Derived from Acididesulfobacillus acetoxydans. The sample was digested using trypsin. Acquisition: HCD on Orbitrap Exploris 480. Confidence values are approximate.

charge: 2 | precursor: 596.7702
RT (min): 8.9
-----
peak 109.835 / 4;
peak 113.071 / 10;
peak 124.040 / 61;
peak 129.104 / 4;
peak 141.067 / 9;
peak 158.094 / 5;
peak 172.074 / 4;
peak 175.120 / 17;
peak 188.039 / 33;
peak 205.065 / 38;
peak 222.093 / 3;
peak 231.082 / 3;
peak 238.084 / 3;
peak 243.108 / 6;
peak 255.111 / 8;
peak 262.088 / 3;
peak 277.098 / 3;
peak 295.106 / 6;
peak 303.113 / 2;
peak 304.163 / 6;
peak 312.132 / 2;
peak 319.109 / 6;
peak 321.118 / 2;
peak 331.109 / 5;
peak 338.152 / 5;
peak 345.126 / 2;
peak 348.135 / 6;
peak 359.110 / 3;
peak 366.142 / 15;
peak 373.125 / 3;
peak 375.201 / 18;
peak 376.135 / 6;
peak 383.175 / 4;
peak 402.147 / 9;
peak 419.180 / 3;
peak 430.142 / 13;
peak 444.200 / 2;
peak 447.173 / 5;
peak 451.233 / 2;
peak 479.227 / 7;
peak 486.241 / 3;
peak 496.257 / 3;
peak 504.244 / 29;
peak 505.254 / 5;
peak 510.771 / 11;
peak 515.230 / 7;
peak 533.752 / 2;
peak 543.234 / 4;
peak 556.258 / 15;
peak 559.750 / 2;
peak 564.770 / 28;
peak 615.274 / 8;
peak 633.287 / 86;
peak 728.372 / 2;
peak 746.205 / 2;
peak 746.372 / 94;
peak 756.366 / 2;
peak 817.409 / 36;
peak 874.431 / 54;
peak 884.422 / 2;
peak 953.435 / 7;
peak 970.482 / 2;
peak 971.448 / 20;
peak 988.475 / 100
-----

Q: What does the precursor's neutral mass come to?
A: 1191.526 Da, which is the difference m/z − 1.00728 multiplied by 2.

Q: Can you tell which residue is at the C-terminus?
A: The residue is arginine (R).

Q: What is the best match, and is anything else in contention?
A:
  GM(+15.99)NGAIEEAER, probability 99%

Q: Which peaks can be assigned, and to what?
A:
- 988.475: y9
- 746.372: y6
- 633.287: y5
- 874.431: y8
- 205.065: b2
- 817.409: y7
- 504.244: y4
- 564.770: prec-CH4SO++
- 971.448: y9-NH3
- 375.201: y3
- 175.120: y1
- 430.142: b5-NH3
- 141.067: b2-CH4SO
- 615.274: y5-H2O
- 255.111: b3-CH4SO
- 319.109: b3
- 376.135: b4
- 348.135: a4
- 243.108: int(NGA)
- 304.163: y2
- 158.094: y1-NH3
- 172.074: int(NG)
- 496.257: b6-CH4SO
- 262.088: int(M(+15.99)N)
- 559.750: y10-NH3++
- 312.132: b4-CH4SO

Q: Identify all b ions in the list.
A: b2, b3 and b4.

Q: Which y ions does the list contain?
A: y1, y2, y3, y4, y5, y6, y7, y8 and y9.